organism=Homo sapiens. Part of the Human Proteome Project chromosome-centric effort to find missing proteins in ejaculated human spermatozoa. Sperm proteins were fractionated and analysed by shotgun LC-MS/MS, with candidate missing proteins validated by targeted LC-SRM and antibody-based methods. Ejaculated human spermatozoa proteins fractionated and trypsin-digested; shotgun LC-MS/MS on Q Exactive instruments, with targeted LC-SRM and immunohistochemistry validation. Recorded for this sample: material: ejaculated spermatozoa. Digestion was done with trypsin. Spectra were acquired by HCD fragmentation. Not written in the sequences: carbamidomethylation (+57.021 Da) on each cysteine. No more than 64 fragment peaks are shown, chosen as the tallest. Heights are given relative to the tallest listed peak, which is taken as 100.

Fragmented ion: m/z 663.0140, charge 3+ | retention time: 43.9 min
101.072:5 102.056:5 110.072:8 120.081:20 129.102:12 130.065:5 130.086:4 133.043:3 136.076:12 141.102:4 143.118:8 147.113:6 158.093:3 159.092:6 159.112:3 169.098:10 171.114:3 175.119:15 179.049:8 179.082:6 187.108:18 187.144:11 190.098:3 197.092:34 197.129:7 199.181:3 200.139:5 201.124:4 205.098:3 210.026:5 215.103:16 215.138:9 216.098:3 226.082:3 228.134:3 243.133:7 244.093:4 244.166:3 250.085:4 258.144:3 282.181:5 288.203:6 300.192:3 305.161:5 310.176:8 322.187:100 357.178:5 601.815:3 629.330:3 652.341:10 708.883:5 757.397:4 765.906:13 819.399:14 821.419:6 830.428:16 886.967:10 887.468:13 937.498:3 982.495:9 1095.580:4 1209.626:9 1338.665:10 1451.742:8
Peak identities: 175.119 y1 +R | 322.187 y2 +F | 819.399 y7 | 601.815 y10^2 +NLR | 652.341 y11^2 +T | 708.883 y12^2 +I | 765.906 y13^2 +N | 830.428 y14^2 +E | 886.967 y15^2 +L | 937.498 y16^2 +T | 215.103 b2 +[Acetyl]-AT | 158.093 y1-17 | 305.161 y2-17 | 757.397 y13-17^2 | 821.419 y14-18^2 | 197.092 b2-18 | 310.176 b3-18 | 187.108 a2 | 300.192 a3 | 187.144 int TL-28 | 197.129 int PV | 200.139 int NI-28 | 215.138 int TL | 216.098 int TN | 226.082 int EN-18 | 228.134 int NI | 243.133 int LE | 244.093 int EN | 357.178 int LEN | 102.056 immonium E | 120.081 immonium F | 887.468 y15^2 isotope
Matches:
* [Acetyl]-ATLENITNLRPVGEDFR (0.99)
Modified residues: acetylation on the N-terminus
Formula: C86H139N25O29
Explained intensity: 68%
Protein: CXXC motif containing zinc binding protein (CZIB, Q9NWV4)
Position in protein: 10-26
Protein's organism: Homo sapiens
Measured neutral mass: 1986.020 Da
Order taken from the database: N8-R10, P11-D15